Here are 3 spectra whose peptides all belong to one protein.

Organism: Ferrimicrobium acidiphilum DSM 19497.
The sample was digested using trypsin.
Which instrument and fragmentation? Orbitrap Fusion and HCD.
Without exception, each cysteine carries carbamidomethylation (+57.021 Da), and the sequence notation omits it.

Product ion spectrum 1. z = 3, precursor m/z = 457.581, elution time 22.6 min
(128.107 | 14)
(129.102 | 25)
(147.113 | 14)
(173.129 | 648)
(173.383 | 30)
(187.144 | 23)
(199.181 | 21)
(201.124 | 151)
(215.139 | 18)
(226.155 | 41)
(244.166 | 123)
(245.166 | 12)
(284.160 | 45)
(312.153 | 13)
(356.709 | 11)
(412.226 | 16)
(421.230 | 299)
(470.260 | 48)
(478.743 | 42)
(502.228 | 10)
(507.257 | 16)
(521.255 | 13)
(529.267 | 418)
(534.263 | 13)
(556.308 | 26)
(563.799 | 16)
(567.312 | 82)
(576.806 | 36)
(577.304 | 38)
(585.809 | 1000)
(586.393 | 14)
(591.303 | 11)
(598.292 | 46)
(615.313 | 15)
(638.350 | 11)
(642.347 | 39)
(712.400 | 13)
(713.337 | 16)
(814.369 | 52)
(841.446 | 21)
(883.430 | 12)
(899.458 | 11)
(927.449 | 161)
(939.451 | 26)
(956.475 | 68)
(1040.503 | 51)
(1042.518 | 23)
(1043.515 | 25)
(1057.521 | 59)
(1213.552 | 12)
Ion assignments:
129.102 y1-H2O
147.113 y1
173.129 a2
187.144 int IT-CO
201.124 b2
215.139 int IT
226.155 y2-H2O
244.166 y2
356.709 y6^2+
412.226 y7-H2O^2+
421.230 y7^2+
478.743 y8^2+
502.228 int TDER
529.267 y9^2+
556.308 y5
576.806 y10-H2O^2+
577.304 y10-NH3^2+
585.809 y10^2+
642.347 y11^2+
712.400 y6
841.446 y7
939.451 y8-NH3
956.475 y8
1040.503 y9-NH3
1057.521 y9
What it could be:
* SLITDERPTNPK	99%

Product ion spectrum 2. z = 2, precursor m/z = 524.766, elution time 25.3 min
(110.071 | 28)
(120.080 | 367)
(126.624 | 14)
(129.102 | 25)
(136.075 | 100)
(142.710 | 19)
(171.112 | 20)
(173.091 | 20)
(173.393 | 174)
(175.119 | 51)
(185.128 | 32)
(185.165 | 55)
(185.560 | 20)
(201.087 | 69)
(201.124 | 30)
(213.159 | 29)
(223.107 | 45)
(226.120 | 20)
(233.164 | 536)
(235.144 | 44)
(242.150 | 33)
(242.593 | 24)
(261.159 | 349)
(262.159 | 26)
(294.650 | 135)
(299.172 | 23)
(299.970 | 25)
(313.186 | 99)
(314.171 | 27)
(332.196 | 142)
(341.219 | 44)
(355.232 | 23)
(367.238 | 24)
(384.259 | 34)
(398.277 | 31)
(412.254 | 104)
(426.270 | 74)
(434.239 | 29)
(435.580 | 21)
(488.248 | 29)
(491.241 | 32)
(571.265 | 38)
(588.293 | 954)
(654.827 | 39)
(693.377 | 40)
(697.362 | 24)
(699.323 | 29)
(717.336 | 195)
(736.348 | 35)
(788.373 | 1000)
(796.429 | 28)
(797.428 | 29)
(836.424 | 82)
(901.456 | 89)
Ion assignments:
120.080 F immonium
173.091 int AE-CO
175.119 y1
185.128 int LA
201.087 int AE
233.164 a2
261.159 b2
294.650 y5^2+
314.171 int LAE
332.196 b3
491.241 y4
571.265 y5-NH3
588.293 y5
699.323 y6-H2O
717.336 y6
788.373 y7
901.456 y8
What it could be:
* FLAEPGQMR	99%

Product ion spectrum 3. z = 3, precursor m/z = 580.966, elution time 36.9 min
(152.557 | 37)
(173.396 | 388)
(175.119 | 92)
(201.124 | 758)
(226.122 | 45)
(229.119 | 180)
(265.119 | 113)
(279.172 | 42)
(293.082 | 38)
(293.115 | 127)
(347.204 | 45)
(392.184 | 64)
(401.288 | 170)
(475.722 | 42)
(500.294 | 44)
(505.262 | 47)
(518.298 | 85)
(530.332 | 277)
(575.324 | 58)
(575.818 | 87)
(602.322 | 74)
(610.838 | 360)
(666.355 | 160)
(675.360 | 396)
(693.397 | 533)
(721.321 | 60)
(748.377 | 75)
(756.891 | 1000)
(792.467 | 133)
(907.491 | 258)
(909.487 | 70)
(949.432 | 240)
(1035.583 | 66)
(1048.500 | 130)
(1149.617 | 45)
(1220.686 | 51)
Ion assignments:
175.119 y1
201.124 a2
229.119 b2
265.119 int YE-CO
293.115 int YE
347.204 y5^2+
392.184 b3
401.288 y3
518.298 y8^2+
530.332 y4
575.324 y9^2+
602.322 y10-NH3^2+
610.838 y10^2+
666.355 y11-H2O^2+
675.360 y11^2+
693.397 y5
748.377 y12-NH3^2+
756.891 y12^2+
792.467 y6
907.491 y7
949.432 b8
1035.583 y8
1048.500 b9
1149.617 y9
What it could be:
* DLYEANKDVYELLR	99%

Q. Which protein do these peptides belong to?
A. Type I restriction enzyme endonuclease subunit (hsdR, A0A0D8FU28).

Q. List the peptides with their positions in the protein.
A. DLYEANKDVYELLR (77-90), FLAEPGQMR (620-628), SLITDERPTNPK (894-905).

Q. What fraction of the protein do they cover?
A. 35 of 1028 amino acid residues (3%).